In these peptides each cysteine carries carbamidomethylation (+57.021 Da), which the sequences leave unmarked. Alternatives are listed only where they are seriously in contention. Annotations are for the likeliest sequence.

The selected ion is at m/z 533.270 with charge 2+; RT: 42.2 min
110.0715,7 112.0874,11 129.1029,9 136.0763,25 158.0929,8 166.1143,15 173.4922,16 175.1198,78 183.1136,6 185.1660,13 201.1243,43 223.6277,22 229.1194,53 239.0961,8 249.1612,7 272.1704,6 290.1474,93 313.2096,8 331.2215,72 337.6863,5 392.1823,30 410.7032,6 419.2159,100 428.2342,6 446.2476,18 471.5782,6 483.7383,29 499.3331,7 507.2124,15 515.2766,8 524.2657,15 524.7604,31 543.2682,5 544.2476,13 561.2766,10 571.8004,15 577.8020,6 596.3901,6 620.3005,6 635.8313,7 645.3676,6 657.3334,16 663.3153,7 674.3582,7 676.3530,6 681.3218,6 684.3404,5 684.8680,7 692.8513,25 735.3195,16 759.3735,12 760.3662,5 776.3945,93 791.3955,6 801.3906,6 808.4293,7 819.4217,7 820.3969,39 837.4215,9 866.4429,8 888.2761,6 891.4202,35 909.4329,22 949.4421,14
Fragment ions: none made
Possible peptides: no confident match
Measured neutral mass: 1064.525 Da

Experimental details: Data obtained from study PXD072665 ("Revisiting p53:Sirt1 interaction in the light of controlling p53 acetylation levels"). Sample species: Homo sapiens. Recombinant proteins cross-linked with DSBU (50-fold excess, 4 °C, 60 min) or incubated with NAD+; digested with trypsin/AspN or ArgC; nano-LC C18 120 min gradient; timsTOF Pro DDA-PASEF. Conditions of this sample: material: recombinant acetylated p53 with Sirt1; genotype: p53 wild type (tetrameric), acetylated by p300; treatment: Sirt1 deacetylation with NAD+; time: 0 min after Sirt1 addition; extract: ArgC digest. The digest was prepared with trypsin. Ions fragmented via HCD.